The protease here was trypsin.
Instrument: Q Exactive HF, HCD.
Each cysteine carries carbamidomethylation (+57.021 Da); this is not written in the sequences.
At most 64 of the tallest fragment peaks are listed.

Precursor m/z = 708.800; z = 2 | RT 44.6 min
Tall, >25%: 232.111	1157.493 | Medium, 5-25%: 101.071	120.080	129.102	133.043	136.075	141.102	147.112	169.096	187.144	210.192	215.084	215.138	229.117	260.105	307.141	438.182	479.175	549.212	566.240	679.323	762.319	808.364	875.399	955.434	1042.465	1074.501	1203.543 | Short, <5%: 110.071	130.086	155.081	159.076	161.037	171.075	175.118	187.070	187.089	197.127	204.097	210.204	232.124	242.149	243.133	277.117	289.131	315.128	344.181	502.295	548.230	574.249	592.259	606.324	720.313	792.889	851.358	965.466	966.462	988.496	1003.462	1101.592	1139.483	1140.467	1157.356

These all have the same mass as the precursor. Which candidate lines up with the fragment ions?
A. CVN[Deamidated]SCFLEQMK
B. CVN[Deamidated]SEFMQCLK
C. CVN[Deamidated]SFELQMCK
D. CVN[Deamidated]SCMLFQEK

Chosen: C (CVN[Deamidated]SFELQMCK).

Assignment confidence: 0.99
Identified fragments:
  232.111 a2
  1157.493 y9
  129.102 y1-H2O
  260.105 b2
  133.043 a1
  438.182 y3
  679.323 y5
  307.141 y2
  955.434 y7
  1042.465 y8
  147.112 y1
  566.240 y4
  808.364 y6
  215.138 internal EL-CO
  101.071 imm Q
  120.080 imm F
  479.175 internal N[Deamidated]SFE
  549.212 y4-NH3
  277.117 internal FE
  1140.467 y9-NH3
  130.086 y1-NH3
  1139.483 y9-H2O
  548.230 y4-H2O
  851.358 b7
  243.133 internal EL
  242.149 internal LQ
  289.131 y2-H2O